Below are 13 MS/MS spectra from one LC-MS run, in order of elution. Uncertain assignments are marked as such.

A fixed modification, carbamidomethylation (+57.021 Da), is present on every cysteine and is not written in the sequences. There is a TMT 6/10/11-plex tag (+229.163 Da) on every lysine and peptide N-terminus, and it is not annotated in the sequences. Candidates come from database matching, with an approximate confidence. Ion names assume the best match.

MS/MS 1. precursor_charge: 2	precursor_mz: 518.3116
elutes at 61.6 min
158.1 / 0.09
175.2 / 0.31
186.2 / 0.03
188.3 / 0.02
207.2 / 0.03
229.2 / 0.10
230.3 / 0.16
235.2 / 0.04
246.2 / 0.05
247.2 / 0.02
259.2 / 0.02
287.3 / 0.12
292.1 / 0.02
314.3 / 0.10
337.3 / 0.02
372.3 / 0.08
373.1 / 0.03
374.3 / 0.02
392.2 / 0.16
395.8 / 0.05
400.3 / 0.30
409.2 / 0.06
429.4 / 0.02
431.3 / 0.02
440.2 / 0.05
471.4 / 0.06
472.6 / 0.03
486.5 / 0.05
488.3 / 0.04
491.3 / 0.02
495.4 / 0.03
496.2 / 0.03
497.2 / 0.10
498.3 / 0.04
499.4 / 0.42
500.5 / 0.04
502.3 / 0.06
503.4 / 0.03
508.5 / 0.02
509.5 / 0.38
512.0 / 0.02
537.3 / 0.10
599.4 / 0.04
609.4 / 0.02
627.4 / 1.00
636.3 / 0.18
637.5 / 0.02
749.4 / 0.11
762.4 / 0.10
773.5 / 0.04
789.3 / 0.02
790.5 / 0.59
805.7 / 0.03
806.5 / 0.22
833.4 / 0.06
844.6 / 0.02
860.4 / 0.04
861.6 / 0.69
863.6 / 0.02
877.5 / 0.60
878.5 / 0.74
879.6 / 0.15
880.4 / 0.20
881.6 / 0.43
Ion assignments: 175.2 = y1 | 246.2 = y2 | 409.2 = y3 | 537.3 = y4 | 636.3 = y5 | 749.4 = y6 | 287.3 = b1 | 400.3 = b2 | 499.4 = b3 | 627.4 = b4 | 790.5 = b5 | 861.6 = b6 | 158.1 = y1-NH3 | 229.2 = y2-NH3 | 392.2 = y3-NH3 | 609.4 = b4-H2O | 773.5 = b5-NH3 | 844.6 = b6-NH3 | 259.2 = a1 | 372.3 = a2 | 471.4 = a3 | 599.4 = a4 | 509.5 = precursor-H2O++ | 500.5 = b3 iso1 | 637.5 = y5 iso1
Best candidate: GLVQYAR [0.99]
Explained intensity: 57% | Order not fixed by the main ion series: none

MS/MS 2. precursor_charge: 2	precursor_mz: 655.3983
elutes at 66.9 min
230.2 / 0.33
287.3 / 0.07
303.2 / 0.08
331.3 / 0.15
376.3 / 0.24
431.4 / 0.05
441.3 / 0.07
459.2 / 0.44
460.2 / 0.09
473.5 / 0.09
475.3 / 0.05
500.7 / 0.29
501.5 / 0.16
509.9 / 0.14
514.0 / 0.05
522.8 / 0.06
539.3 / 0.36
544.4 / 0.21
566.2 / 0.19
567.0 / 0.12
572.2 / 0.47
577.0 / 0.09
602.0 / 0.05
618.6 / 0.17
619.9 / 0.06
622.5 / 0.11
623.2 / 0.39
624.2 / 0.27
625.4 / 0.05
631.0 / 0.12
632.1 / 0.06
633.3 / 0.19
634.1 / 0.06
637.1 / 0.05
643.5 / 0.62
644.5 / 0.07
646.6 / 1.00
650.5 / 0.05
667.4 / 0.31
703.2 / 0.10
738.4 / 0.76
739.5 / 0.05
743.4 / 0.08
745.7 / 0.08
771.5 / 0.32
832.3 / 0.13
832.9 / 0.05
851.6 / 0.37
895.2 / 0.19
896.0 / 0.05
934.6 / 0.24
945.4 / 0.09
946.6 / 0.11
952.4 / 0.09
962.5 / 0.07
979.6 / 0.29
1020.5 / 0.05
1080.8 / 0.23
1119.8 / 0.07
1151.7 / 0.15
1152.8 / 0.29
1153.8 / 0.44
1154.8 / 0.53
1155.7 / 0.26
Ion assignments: 376.3 = y1 | 539.3 = y2 | 667.4 = y3 | 738.4 = y4 | 851.6 = y5 | 979.6 = y6 | 331.3 = b1 | 459.2 = b2 | 572.2 = b3 | 643.5 = b4 | 771.5 = b5 | 934.6 = b6 | 650.5 = y3-NH3 | 962.5 = y6-NH3 | 441.3 = b2-H2O | 303.2 = a1 | 544.4 = a3 | 743.4 = a5 | 646.6 = precursor-H2O++ | 460.2 = b2 iso1 | 644.5 = b4 iso1 | 739.5 = y4 iso1
Best candidate: TQIAQYK [0.99]
Explained intensity: 51% | Order not fixed by the main ion series: none

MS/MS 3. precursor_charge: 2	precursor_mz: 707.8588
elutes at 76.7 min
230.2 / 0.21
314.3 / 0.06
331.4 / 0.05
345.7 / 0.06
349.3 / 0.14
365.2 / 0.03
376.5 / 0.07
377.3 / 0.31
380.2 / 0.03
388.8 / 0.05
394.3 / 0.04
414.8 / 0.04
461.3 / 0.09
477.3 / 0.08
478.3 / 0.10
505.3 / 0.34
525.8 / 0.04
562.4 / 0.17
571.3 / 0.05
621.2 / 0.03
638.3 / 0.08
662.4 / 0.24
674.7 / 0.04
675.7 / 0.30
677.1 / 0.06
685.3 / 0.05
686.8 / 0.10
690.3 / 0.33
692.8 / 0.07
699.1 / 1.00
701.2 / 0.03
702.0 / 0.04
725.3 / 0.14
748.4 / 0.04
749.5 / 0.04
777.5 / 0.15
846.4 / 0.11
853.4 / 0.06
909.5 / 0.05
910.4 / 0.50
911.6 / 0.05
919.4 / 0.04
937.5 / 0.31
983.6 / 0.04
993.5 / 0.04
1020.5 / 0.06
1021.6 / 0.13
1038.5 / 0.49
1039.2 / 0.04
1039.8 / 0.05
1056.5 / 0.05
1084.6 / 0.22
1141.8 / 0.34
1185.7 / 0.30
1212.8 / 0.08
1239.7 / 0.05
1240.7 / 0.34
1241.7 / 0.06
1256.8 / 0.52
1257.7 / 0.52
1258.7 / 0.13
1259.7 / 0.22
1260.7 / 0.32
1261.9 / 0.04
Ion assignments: 331.4 = y3 | 478.3 = y4 | 638.3 = y5 | 725.3 = y6 | 853.4 = y7 | 910.4 = y8 | 1038.5 = y9 | 377.3 = b1 | 505.3 = b2 | 562.4 = b3 | 690.3 = b4 | 777.5 = b5 | 937.5 = b6 | 1084.6 = b7 | 1240.7 = b9 | 314.3 = y3-NH3 | 461.3 = y4-NH3 | 621.2 = y5-NH3 | 1020.5 = y9-H2O | 1021.6 = y9-NH3 | 919.4 = b6-H2O | 349.3 = a1 | 477.3 = a2 | 662.4 = a4 | 909.5 = a6 | 1056.5 = a7 | 699.1 = precursor-H2O++ | 1241.7 = b9 iso1
Best candidate: FQGQSCFGVR [0.99]
Explained intensity: 57% | Order not fixed by the main ion series: G8-V9

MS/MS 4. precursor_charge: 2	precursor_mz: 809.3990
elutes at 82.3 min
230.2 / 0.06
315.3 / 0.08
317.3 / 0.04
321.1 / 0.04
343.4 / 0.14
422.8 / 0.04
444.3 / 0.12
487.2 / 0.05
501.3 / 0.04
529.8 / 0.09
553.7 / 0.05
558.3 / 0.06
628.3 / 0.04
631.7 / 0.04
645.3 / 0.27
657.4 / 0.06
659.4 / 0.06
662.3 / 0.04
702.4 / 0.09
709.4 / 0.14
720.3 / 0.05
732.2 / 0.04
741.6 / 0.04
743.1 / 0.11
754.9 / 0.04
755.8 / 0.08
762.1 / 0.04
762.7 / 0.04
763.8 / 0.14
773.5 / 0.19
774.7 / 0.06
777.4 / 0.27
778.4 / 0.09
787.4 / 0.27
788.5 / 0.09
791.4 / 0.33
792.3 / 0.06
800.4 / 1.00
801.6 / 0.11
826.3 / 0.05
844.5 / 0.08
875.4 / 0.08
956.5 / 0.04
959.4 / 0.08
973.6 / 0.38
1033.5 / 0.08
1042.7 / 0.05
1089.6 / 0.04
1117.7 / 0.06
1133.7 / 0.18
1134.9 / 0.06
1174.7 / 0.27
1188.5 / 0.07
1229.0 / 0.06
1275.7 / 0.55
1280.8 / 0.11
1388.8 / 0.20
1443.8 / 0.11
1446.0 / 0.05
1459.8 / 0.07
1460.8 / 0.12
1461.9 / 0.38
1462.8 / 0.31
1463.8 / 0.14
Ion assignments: 645.3 = y4 | 959.4 = y7 | 1117.7 = y9 | 1174.7 = y10 | 1275.7 = y11 | 343.4 = b1 | 444.3 = b2 | 501.3 = b3 | 558.3 = b4 | 659.4 = b5 | 773.5 = b6 | 844.5 = b7 | 973.6 = b8 | 1133.7 = b9 | 1280.8 = b10 | 1443.8 = b11 | 321.1 = y2-NH3 | 628.3 = y4-NH3 | 1042.7 = y8-H2O | 956.5 = b8-NH3 | 315.3 = a1 | 631.7 = a5 | 800.4 = precursor-H2O++
Best candidate: LTGGTNAECFYR [0.99]
Explained intensity: 49% | Order not fixed by the main ion series: none

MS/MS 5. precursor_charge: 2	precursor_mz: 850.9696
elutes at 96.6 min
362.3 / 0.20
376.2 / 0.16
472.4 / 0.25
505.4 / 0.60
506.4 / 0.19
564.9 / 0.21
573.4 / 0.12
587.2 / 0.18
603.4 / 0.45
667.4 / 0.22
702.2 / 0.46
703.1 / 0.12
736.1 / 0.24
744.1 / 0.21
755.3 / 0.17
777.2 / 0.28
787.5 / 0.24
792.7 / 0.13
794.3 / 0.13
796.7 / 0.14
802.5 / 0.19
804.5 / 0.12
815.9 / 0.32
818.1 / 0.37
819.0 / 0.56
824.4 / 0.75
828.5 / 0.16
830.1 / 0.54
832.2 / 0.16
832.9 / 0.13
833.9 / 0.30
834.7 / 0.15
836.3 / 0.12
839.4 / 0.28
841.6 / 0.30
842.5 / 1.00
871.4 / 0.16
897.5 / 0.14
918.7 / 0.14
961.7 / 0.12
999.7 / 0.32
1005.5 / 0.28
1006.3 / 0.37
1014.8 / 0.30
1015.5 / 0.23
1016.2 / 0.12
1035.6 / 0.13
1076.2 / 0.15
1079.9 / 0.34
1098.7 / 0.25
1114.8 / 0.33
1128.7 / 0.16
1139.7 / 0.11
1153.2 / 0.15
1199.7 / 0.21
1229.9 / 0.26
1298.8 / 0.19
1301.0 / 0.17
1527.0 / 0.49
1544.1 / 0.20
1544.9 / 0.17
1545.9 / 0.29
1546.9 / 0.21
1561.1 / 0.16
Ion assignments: 573.4 = y5 | 871.4 = y8 | 999.7 = y9 | 1098.7 = y10 | 1229.9 = y11 | 1301.0 = y12 | 472.4 = b3 | 603.4 = b4 | 1015.5 = b8 | 1128.7 = b9 | 1199.7 = b10 | 1298.8 = b11 | 1527.0 = b13 | 802.5 = a6
Best candidate: GNAMVQANIAVIDR [0.99]
Explained intensity: 21% | Order not fixed by the main ion series: G1-N2, A7-N8, I12-D13

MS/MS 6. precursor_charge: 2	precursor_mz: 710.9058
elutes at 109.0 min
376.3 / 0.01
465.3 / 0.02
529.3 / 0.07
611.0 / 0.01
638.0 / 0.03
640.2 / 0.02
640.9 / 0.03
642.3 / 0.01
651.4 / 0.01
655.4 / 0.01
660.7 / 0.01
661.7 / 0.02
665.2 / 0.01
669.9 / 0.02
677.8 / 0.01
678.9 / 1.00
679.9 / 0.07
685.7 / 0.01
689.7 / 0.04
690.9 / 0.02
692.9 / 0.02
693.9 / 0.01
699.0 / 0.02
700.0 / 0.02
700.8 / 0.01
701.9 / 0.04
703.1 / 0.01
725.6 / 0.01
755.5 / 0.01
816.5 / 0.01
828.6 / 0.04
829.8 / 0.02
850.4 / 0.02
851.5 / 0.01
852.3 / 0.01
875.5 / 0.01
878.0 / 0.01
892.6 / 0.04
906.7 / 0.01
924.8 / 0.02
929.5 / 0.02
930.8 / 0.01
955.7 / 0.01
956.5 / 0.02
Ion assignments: 892.6 = y8 | 529.3 = b3 | 701.9 = precursor-H2O++
Best candidate: ALDLLSGM[Oxidation]VTR [0.60]; another sequence or form [0.40]

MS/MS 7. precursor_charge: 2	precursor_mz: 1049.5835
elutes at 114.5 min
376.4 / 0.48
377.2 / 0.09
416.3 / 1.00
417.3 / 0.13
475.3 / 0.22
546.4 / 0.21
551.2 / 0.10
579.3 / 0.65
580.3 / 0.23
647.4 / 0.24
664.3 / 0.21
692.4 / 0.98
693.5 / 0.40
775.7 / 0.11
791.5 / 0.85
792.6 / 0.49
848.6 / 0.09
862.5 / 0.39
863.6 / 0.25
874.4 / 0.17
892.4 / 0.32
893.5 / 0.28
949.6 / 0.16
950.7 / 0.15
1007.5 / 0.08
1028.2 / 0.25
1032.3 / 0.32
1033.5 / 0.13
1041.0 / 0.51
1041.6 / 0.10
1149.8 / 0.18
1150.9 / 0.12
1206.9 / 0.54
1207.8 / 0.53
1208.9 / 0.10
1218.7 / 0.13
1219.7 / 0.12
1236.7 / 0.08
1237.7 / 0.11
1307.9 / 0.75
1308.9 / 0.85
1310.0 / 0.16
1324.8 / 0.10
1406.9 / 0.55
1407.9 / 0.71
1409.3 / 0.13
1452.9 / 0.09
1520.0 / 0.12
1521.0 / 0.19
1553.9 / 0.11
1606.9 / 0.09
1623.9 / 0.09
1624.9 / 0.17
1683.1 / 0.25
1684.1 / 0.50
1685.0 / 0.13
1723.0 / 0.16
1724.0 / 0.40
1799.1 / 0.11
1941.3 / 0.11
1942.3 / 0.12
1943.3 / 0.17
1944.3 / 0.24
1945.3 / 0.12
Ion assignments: 376.4 = y1 | 475.3 = y2 | 546.4 = y3 | 647.4 = y4 | 775.7 = y5 | 862.5 = y6 | 1149.8 = y8 | 1206.9 = y9 | 1307.9 = y10 | 1406.9 = y11 | 1520.0 = y12 | 1683.1 = y13 | 416.3 = b2 | 579.3 = b3 | 692.4 = b4 | 791.5 = b5 | 892.4 = b6 | 949.6 = b7 | 1236.7 = b9 | 1623.9 = b13 | 1723.0 = b14 | 874.4 = b6-H2O | 1218.7 = b9-H2O | 1606.9 = b13-NH3 | 551.2 = a3 | 664.3 = a4 | 1041.0 = precursor-H2O++ | 377.2 = y1 iso1 | 417.3 = b2 iso1 | 580.3 = b3 iso1 | 693.5 = b4 iso1 | 792.6 = b5 iso1 | 863.6 = y6 iso1 | 1150.9 = y8 iso1 | 1219.7 = b9-H2O iso1
Best candidate: ADYIVTGTWSQTAVK [0.99]
Explained intensity: 64% | Order not fixed by the main ion series: A1-D2, T8-W9

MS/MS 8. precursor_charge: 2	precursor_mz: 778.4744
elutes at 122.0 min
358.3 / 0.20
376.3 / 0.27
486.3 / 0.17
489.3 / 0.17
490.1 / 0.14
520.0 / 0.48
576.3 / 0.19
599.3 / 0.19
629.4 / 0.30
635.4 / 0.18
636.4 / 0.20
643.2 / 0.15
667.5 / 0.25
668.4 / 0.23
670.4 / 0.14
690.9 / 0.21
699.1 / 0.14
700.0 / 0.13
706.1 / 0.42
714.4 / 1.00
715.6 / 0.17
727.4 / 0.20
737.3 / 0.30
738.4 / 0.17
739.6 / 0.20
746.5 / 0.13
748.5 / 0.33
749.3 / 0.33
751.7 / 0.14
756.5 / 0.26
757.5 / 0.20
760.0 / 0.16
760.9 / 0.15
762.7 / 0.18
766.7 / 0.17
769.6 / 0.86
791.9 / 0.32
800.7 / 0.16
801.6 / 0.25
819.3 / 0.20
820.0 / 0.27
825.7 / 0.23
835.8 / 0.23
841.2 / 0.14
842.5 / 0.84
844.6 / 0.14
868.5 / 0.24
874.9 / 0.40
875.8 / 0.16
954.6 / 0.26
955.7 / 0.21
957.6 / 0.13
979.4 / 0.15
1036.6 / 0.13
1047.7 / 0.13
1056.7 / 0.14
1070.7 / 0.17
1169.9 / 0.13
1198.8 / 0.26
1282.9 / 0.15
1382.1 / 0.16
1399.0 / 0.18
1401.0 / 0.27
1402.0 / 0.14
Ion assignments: 714.4 = y6 | 957.6 = y8 | 1070.7 = y9 | 1198.8 = y10 | 358.3 = b1 | 486.3 = b2 | 599.3 = b3 | 727.4 = b4 | 842.5 = b5 | 1056.7 = b7 | 1282.9 = b9 | 1382.1 = b10 | 769.6 = precursor-H2O++ | 715.6 = y6 iso1
Best candidate: QQLQDLTLLVR [0.99]
Explained intensity: 30% | Order not fixed by the main ion series: L6-T7

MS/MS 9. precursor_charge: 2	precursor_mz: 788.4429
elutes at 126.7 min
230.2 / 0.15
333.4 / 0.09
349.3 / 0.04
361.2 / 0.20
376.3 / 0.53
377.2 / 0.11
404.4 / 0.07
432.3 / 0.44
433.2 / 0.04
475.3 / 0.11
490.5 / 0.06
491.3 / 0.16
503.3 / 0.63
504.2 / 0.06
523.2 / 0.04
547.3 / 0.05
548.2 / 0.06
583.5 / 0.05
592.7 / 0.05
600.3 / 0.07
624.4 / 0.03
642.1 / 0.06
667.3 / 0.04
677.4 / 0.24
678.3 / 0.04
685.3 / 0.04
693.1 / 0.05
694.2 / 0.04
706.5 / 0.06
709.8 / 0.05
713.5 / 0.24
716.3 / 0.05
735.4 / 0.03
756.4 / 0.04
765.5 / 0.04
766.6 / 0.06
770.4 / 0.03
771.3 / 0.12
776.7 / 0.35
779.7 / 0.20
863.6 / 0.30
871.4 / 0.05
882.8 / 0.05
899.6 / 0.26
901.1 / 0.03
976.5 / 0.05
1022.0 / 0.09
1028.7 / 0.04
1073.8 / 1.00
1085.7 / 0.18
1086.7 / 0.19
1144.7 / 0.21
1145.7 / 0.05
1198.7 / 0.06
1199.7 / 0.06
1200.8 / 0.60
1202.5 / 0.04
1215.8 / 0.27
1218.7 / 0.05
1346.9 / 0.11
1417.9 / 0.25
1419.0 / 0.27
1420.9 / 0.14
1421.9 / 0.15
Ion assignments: 376.3 = y1 | 491.3 = y2 | 677.4 = y3 | 863.6 = y4 | 976.5 = y5 | 1073.8 = y6 | 1144.7 = y7 | 1215.8 = y8 | 361.2 = b1 | 432.3 = b2 | 503.3 = b3 | 600.3 = b4 | 713.5 = b5 | 899.6 = b6 | 1085.7 = b7 | 1200.8 = b8 | 1198.7 = y8-NH3 | 333.4 = a1 | 404.4 = a2 | 475.3 = a3 | 779.7 = precursor-H2O++ | 377.2 = y1 iso1 | 433.2 = b2 iso1 | 504.2 = b3 iso1 | 678.3 = y3 iso1 | 1145.7 = y7 iso1
Best candidate: MAAPIWWDK [0.99]
Explained intensity: 66% | Order not fixed by the main ion series: none

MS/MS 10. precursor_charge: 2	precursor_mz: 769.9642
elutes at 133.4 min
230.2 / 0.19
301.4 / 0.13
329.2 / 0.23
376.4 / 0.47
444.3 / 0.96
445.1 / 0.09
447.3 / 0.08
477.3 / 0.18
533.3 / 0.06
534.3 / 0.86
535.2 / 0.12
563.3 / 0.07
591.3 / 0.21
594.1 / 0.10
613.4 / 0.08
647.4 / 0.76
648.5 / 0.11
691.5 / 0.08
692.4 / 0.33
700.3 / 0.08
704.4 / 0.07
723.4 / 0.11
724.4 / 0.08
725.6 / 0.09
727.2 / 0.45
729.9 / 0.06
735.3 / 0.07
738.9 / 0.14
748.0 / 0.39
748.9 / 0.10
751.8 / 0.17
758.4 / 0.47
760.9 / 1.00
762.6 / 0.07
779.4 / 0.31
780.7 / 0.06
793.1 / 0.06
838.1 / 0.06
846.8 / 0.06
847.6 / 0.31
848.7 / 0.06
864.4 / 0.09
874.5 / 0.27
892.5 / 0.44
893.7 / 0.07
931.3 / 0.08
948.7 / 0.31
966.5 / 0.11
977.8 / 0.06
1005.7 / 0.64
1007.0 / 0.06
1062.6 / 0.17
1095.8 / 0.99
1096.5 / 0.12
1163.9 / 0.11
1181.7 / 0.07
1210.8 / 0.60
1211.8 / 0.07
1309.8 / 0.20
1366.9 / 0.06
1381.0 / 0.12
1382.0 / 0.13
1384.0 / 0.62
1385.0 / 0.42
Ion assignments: 376.4 = y1 | 477.3 = y2 | 534.3 = y3 | 647.4 = y4 | 847.6 = y6 | 948.7 = y7 | 1095.8 = y8 | 1210.8 = y9 | 329.2 = b1 | 444.3 = b2 | 591.3 = b3 | 692.4 = b4 | 779.4 = b5 | 892.5 = b6 | 1005.7 = b7 | 1062.6 = b8 | 874.5 = b6-H2O | 301.4 = a1 | 563.3 = a3 | 760.9 = precursor-H2O++ | 445.1 = b2 iso1 | 535.2 = y3 iso1 | 648.5 = y4 iso1 | 848.7 = y6 iso1 | 893.7 = b6 iso1 | 1211.8 = y9 iso1
Best candidate: VDFTSILGTK [0.99]
Explained intensity: 64% | Order not fixed by the main ion series: none

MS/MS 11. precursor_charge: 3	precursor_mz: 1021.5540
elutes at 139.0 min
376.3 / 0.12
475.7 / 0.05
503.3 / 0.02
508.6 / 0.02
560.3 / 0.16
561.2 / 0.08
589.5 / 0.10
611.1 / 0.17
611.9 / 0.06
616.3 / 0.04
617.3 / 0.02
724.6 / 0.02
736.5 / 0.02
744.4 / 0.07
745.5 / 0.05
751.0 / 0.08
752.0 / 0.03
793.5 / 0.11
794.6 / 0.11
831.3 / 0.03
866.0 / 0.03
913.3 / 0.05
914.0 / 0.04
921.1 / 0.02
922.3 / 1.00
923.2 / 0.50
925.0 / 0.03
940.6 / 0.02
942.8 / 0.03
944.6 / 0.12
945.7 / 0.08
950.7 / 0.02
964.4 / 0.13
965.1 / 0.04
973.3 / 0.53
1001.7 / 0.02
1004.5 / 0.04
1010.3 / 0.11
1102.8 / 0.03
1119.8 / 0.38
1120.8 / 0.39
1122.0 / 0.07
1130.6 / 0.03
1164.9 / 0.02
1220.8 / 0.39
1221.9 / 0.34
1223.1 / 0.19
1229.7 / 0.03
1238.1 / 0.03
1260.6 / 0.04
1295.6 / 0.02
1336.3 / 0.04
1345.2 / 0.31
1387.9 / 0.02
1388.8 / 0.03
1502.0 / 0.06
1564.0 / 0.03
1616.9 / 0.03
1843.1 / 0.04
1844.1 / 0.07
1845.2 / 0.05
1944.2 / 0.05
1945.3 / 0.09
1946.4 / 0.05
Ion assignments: 376.3 = y1 | 589.5 = y3 | 736.5 = y4 | 793.5 = y5 | 1119.8 = y8 | 560.3 = y8++ | 1220.8 = y9 | 611.1 = y9++ | 724.6 = y11++ | 503.3 = b3 | 744.4 = b5 | 944.6 = b7 | 1130.6 = b9 | 1387.9 = b11 | 751.0 = b12++ | 1843.1 = b15 | 922.3 = b15++ | 1004.5 = y7-H2O | 945.7 = b7 iso1 | 1221.9 = y9 iso1
Best candidate: TTALQSLADEQIDNITPTQGFNVK [0.99]
Explained intensity: 47% | Order not fixed by the main ion series: T1-A3, L4-Q5, S6-L7, A8-D9, E10-Q11, N14-I15, P17-Q19, N22-V23

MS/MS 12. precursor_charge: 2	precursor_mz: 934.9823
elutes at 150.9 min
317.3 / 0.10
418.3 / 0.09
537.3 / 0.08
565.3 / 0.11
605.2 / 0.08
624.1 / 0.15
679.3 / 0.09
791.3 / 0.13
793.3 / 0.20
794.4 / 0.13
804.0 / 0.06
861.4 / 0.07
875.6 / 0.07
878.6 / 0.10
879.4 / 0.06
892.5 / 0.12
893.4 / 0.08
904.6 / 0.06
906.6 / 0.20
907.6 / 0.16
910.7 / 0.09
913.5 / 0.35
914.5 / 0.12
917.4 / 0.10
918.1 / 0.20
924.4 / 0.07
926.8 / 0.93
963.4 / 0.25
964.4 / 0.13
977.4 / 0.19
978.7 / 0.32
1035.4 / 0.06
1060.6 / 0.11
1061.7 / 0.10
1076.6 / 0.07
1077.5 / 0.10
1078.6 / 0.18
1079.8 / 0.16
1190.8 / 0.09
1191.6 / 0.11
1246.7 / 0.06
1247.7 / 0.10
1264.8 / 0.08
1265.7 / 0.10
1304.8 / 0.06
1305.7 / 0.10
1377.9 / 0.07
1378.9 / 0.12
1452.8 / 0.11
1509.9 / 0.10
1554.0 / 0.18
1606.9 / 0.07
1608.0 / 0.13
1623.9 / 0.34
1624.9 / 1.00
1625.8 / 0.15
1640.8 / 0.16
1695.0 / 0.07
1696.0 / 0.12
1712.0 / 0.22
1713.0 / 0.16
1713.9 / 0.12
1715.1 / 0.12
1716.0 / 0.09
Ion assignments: 605.2 = y5 | 791.3 = y6 | 892.5 = y7 | 963.4 = y8 | 1076.6 = y9 | 1190.8 = y10 | 1304.8 = y11 | 317.3 = b1 | 418.3 = b2 | 565.3 = b3 | 679.3 = b4 | 793.3 = b5 | 906.6 = b6 | 977.4 = b7 | 1078.6 = b8 | 1264.8 = b9 | 1377.9 = b10 | 1623.9 = b12 | 1695.0 = b13 | 875.6 = y7-NH3 | 1060.6 = b8-H2O | 1246.7 = b9-H2O | 1247.7 = b9-NH3 | 1606.9 = b12-NH3 | 537.3 = a3 | 878.6 = a6 | 794.4 = b5 iso1 | 893.4 = y7 iso1 | 964.4 = y8 iso1
Best candidate: STFNNLATWLMDAR [0.99]
Explained intensity: 36% | Order not fixed by the main ion series: M11-D12

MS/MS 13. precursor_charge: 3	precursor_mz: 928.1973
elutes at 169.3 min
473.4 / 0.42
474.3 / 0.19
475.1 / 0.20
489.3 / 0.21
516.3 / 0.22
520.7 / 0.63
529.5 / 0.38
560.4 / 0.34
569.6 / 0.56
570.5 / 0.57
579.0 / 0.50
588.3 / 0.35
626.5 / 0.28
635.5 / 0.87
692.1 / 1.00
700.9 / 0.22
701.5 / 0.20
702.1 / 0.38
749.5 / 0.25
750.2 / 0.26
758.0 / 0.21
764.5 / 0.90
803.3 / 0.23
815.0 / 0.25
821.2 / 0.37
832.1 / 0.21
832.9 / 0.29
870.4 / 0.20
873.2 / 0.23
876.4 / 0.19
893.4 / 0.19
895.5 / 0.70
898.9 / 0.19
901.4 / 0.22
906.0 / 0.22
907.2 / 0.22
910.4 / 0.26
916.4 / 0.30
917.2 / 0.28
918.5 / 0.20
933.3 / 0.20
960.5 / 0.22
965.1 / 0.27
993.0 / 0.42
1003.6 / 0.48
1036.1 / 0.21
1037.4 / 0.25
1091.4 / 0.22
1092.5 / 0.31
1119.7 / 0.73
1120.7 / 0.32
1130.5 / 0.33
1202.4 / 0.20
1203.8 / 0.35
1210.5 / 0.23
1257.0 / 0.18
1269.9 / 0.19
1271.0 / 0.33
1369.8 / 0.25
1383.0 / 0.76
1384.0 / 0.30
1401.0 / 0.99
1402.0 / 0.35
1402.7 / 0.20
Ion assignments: 1119.7 = y9 | 560.4 = y9++ | 1401.0 = y12 | 700.9 = y12++ | 1269.9 = b10 | 1383.0 = b11 | 692.1 = b11++ | 832.9 = b14++ | 749.5 = y6-NH3 | 1120.7 = y9 iso1 | 1384.0 = b11 iso1 | 1402.0 = y12 iso1
Best candidate: LSEVLANTVLLPALPQQYALM[Oxidation]PR [0.60]; another sequence or form [0.40]

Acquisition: Taxonomy: Paratrimastix pyriformis. Sample conditions: material: cells; tmt channels: differential centrifugation subcellular fractions (LOPIT). Enzyme used for proteolysis: trypsin. The instrument in this experiment was Orbitrap Fusion; ions were fragmented by CID. Fragment m/z values are accurate only to about 0.5.